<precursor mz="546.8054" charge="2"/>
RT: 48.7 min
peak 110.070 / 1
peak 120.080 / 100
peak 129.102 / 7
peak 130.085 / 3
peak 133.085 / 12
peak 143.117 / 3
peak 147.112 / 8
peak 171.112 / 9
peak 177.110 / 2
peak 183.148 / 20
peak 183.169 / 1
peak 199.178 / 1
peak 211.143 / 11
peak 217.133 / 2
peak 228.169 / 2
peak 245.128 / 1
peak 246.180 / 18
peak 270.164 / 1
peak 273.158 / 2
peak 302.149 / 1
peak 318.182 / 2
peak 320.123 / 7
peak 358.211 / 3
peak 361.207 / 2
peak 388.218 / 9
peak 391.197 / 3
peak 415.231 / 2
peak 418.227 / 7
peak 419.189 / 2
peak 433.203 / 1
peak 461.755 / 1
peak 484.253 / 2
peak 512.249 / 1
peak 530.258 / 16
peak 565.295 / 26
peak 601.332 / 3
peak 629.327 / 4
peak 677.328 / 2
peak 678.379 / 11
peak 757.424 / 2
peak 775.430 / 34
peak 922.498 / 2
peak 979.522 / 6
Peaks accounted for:
y_1: 147.112
y_2: 246.180
y_3: 361.207
y_4: 418.227
y_5: 565.295
y_6: 678.379
y_7: 775.430
y_7²⁺: 388.218
y_8: 922.498
y_8²⁺: 461.755
y_9: 979.522
b_2: 171.112
b_3: 318.182
b_4: 415.231
y_1-H2O: 129.102
y_1-NH3: 130.085
y_2-H2O: 228.169
y_7-H2O: 757.424
a_2: 143.117
int PI-CO: 183.148
int PI: 211.143
int FP-CO: 217.133
int FP: 245.128
int GFP: 302.149
int FGD: 320.123
int FPI: 358.211
int FGDV: 419.189
int IFGD: 433.203
int PIFGD: 530.258
int PIFGDV: 629.327
imm(F): 120.080
Proposed peptides:
1) LGFPIFGDVK (confidence 0.99)
Mods: none
Monoisotopic mass: 1091.6015 Da
Precursor error: -4.8 ppm
Share of listed intensity explained: 91%
Bond coverage: 9 of 9
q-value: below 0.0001
Observed mass: 1091.596 Da
Stretches of unproven order: none

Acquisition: Enzyme used for proteolysis: trypsin. The spectra come from Orbitrap Exploris 480, and fragmentation was by HCD.